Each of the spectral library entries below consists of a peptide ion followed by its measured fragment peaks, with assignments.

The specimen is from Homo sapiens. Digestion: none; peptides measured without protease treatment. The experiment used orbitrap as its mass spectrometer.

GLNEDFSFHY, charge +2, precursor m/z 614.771
(86.0963; 608) imm. L/I|(87.0559; 171) imm. N|(88.0401; 56) imm. D
(89.0716; 54)|(101.0716; 44)|(102.0557; 35) imm. E
(110.0717; 372) imm. H|(120.0813; 130) imm. F|(129.1024; 1000)
(136.0759; 100) imm. Y|(141.1027; 44)|(143.1182; 688) a2
(155.1180; 37)|(169.0973; 37)|(171.1131; 180) b2
(185.1284; 36)|(200.1396; 43)|(203.1021; 94)
(216.0986; 61) internal NE-CO|(216.1352; 49)|(226.0824; 73) internal NE-H2O
(226.1557; 64)|(240.1343; 35)|(244.0931; 125) internal NE
(266.1607; 35)|(297.1926; 36)|(301.1287; 43) y2-H2O
(319.1409; 403) y2|(363.1543; 58)|(372.1667; 50) internal SFH
(404.2141; 34)|(466.2051; 101) y3|(553.2424; 137) y4
(700.3094; 176) y5|(815.3358; 161) y6|(823.5112; 42)
(944.3795; 75) y7|(1041.3833; 61)|(1058.4305; 138) y8
(1081.5961; 38)
ID confidence: near certain

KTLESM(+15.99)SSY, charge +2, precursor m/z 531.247
(84.0453; 67) imm. E-H2O|(84.0816; 598) imm. K-NH3|(86.0972; 197) imm. L/I
(89.0715; 57)|(102.0550; 35) imm. E|(110.0719; 686)
(129.0660; 90)|(129.1027; 500)|(136.0760; 1000) imm. Y
(147.0762; 64)|(157.0608; 69)|(165.0549; 362)
(175.0710; 62)|(182.0819; 847) y1|(200.1031; 41)
(218.3434; 34)|(218.7683; 37)|(223.1069; 58)
(235.0753; 96)|(239.1553; 44)|(251.1023; 49) y2-H2O
(269.1137; 193) y2|(320.1262; 60)|(331.1728; 50)
(472.2770; 83) b4|(504.2476; 40)|(541.2879; 41)
(541.3015; 49) b5-H2O|(541.3149; 36)|(582.2774; 70)
(582.2925; 111)|(582.3076; 118)|(582.3226; 81)
(582.3377; 40)|(691.3555; 94)|(706.3286; 36)
(706.3487; 40) b6|(719.3431; 95)|(719.3638; 40)
(862.3878; 38) b8-H2O
ID confidence: near certain

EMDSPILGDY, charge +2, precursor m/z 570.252
(84.0817; 44)|(86.0972; 510) imm. L/I|(88.0401; 30) imm. D
(102.0554; 36) a1|(120.0813; 74)|(127.0504; 34)
(136.0763; 553) imm. Y|(145.0615; 47) internal GD-CO|(165.0550; 393)
(167.0822; 78) internal SP-H2O|(171.1133; 41) internal LG|(173.0564; 114) internal GD
(175.0714; 29) internal DS-CO|(175.0873; 53)|(182.0819; 1000) y1
(183.1497; 188) internal PI-CO|(185.0922; 40) internal SP|(203.0661; 50) internal DS
(211.1444; 139) internal PI|(215.0855; 32)|(233.0938; 50) a2
(243.0803; 57) b2-H2O|(251.1024; 69)|(279.0980; 37) y2-H2O
(286.1400; 146) internal LGD|(290.1134; 50)|(297.1083; 215) y2
(298.1779; 37) internal SPI|(324.2291; 46) internal PIL|(354.1301; 35) y3
(358.1063; 42) b3-H2O|(413.2032; 34) internal DSPI|(427.1284; 56)
(445.1394; 93) b4-H2O|(467.2136; 40) y4|(496.2776; 58) internal PILGD
(524.1823; 54)|(542.1932; 67) b5-H2O|(560.2052; 60) b5
(673.2896; 70) b6
ID confidence: near certain

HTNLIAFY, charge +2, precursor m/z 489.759
(72.0814; 39)|(84.0815; 33)|(86.0971; 394) imm. L/I
(110.0717; 163) imm. H|(120.0812; 1000) imm. F|(123.0445; 19)
(129.1027; 60)|(132.1024; 35)|(136.0759; 302) imm. Y
(139.1244; 50)|(165.0549; 219)|(182.0815; 445) y1
(191.1183; 105) internal AF-CO|(201.1243; 22)|(216.0976; 25) internal TN
(217.0817; 45)|(219.1135; 39) internal AF|(239.1142; 90) b2
(245.0774; 20)|(276.1712; 22)|(291.1213; 27)
(329.1481; 129) y2|(353.1576; 57) b3|(369.2634; 22)
(420.2392; 22)|(438.2481; 64) a4|(448.2307; 27) b4-H2O
(466.2410; 282) b4|(537.2781; 41)|(551.3289; 49) a5
(561.3104; 35) b5-H2O|(579.3263; 158) b5|(604.3518; 20)
(605.3442; 21)|(622.3657; 53) a6|(632.3536; 75) b6-H2O
(633.3331; 37) b6-NH3|(650.3628; 219) b6|(684.3500; 26)
(797.4366; 22) b7
ID confidence: near certain

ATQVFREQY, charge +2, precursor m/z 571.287
(84.0452; 268) imm. E-H2O|(84.0816; 215)|(86.0971; 142)
(100.0764; 163)|(110.0606; 44)|(110.0718; 136)
(119.0821; 52)|(127.0870; 68)|(129.0662; 62)
(129.1028; 159)|(136.0761; 619) imm. Y|(145.0976; 244) a2
(155.0819; 241) b2-H2O|(165.0550; 135)|(173.0928; 200) b2
(182.0820; 292) y1|(182.1299; 58)|(183.1133; 76)
(200.1401; 84)|(201.1351; 615)|(212.1038; 79) internal TQ-H2O
(218.2548; 102)|(230.1150; 98) internal TQ|(239.1548; 145)
(240.0985; 107)|(283.1404; 262) b3-H2O|(293.1123; 115) y2-NH3
(301.1527; 174) b3|(561.2762; 57) internal FREQ|(578.2617; 54) y4-NH3
(595.2829; 149) y4|(660.3466; 79)|(725.3248; 78) y5-NH3
(742.3528; 1000) y5|(841.4199; 900) y6|(932.4901; 57) a8
(951.4908; 154)|(952.4500; 178) y7-NH3|(960.4803; 62) b8
(969.4772; 402) y7
ID confidence: near certain

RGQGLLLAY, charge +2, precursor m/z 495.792
(70.0644; 162)|(72.0815; 98)|(74.0607; 29)
(84.0453; 16) imm. Q-NH3|(84.0817; 30)|(84.1831; 16)
(86.0972; 1000) imm. L/I|(87.0557; 17)|(102.0557; 49)
(120.0811; 50)|(129.1030; 39)|(132.1021; 65)
(136.0762; 358) imm. Y|(145.0974; 29)|(157.1340; 44) internal LA-CO
(159.1134; 23)|(165.0549; 231)|(182.0818; 708) y1
(185.1293; 57) internal LA|(199.1086; 30)|(207.1129; 29)
(218.2751; 40)|(227.1024; 33)|(227.1763; 14) internal LL
(244.0928; 36)|(253.1183; 252) y2|(369.2612; 14)
(399.2112; 24) b4|(407.1545; 62)|(484.2968; 19) a5
(512.2942; 231) b5|(520.2371; 28)|(597.3804; 163) a6
(625.3787; 789) b6|(710.4678; 381) a7|(729.4246; 21)
(738.4630; 629) b7|(781.5052; 275) a8|(809.4992; 312) b8
(821.8972; 17)
ID confidence: near certain